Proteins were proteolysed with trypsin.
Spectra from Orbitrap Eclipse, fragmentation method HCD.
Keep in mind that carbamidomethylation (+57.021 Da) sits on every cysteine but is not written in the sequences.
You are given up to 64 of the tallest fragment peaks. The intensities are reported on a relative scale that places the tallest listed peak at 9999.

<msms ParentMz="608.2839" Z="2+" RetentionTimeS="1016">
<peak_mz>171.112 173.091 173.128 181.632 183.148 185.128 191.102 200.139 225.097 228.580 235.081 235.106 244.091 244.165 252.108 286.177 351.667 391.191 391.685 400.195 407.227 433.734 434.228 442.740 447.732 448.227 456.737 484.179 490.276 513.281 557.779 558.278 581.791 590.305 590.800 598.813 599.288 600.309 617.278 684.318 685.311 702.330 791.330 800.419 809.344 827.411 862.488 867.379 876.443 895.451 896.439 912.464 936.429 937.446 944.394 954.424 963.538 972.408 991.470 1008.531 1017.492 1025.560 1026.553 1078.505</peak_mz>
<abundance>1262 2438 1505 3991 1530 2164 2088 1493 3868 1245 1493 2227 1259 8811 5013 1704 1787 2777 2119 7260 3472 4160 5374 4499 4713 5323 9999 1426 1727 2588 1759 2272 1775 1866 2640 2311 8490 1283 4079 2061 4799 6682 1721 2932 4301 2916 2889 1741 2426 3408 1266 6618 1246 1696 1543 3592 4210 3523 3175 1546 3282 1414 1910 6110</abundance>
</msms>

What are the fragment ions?
244.165 = y2, 407.227 = y3, 876.443 = y8, 991.470 = y9, 1078.505 = y10, 225.097 = b2, 484.179 = b5, 809.344 = b8, 972.408 = b9, 791.330 = b8-H2O, 599.288 = precursor-H2O++

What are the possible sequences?
HSDGSPLDYPK (confident, 99%)

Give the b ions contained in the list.
b2, b5, b8 and b9.

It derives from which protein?
Regulator of phospholipase D SRF1 (SRF1, Q12516), residues 59 to 69.

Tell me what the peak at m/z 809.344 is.
The peak at m/z 809.344 is assigned to b8, which represents the first 8 residues (HSDGSPLD), charge 1+.